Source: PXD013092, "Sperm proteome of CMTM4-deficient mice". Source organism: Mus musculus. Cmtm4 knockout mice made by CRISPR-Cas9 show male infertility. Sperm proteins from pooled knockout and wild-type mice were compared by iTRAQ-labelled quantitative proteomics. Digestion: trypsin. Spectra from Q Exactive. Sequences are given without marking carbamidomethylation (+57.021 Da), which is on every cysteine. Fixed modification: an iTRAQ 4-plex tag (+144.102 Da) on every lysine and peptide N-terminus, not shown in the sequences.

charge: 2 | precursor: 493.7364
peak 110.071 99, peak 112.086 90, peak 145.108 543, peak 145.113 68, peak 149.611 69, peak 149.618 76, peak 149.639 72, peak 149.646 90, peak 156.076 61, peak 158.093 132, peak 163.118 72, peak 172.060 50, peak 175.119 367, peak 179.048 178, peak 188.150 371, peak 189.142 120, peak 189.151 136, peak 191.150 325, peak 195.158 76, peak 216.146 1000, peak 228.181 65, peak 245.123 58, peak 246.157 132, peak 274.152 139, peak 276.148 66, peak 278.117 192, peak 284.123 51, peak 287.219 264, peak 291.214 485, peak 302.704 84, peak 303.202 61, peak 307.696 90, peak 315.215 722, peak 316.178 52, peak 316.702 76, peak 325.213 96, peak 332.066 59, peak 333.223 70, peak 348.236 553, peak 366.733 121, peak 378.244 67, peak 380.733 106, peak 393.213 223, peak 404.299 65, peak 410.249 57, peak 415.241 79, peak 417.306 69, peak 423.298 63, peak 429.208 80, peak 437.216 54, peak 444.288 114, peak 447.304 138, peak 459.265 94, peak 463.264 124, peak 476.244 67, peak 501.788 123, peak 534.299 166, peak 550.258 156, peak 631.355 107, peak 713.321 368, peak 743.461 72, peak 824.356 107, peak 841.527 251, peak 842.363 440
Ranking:
* EYGSGSSR (prob. 90%)
Mods: only the fixed ones
Molecular formula: C37[13C]3H63N12[15N]O16
Error: -0.4 ppm
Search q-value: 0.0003
Species: Mus musculus
Precursor neutral mass: 985.458 Da
Order not fixed by the main ion series: G3-S7
Assigned peaks:
peak 110.071 99 "?", peak 112.086 90 "immonium R-NH3", peak 145.108 543 "tag ion", peak 145.113 68 "?", peak 149.611 69 "?", peak 149.618 76 "?", peak 149.639 72 "?", peak 149.646 90 "?", peak 156.076 61 "?", peak 158.093 132 "y1-NH3", peak 163.118 72 "?", peak 172.060 50 "?", peak 175.119 367 "y1", peak 179.048 178 "?", peak 188.150 371 "?", peak 189.142 120 "?", peak 189.151 136 "?", peak 191.150 325 "?", peak 195.158 76 "?", peak 216.146 1000 "?", peak 228.181 65 "?", peak 245.123 58 "y2-NH3", peak 246.157 132 "a1", peak 274.152 139 "b1", peak 276.148 66 "?", peak 278.117 192 "?", peak 284.123 51 "?", peak 287.219 264 "?", peak 291.214 485 "?", peak 302.704 84 "?", peak 303.202 61 "?", peak 307.696 90 "?", peak 315.215 722 "?", peak 316.178 52 "?", peak 316.702 76 "?", peak 325.213 96 "?", peak 332.066 59 "?", peak 333.223 70 "?", peak 348.236 553 "?", peak 366.733 121 "?", peak 378.244 67 "?", peak 380.733 106 "?", peak 393.213 223 "?", peak 404.299 65 "?", peak 410.249 57 "?", peak 415.241 79 "?", peak 417.306 69 "?", peak 423.298 63 "?", peak 429.208 80 "?", peak 437.216 54 "b2", peak 444.288 114 "?", peak 447.304 138 "?", peak 459.265 94 "?", peak 463.264 124 "?", peak 476.244 67 "?", peak 501.788 123 "?", peak 534.299 166 "?", peak 550.258 156 "y6", peak 631.355 107 "?", peak 713.321 368 "y7", peak 743.461 72 "?", peak 824.356 107 "?", peak 841.527 251 "?", peak 842.363 440 "?"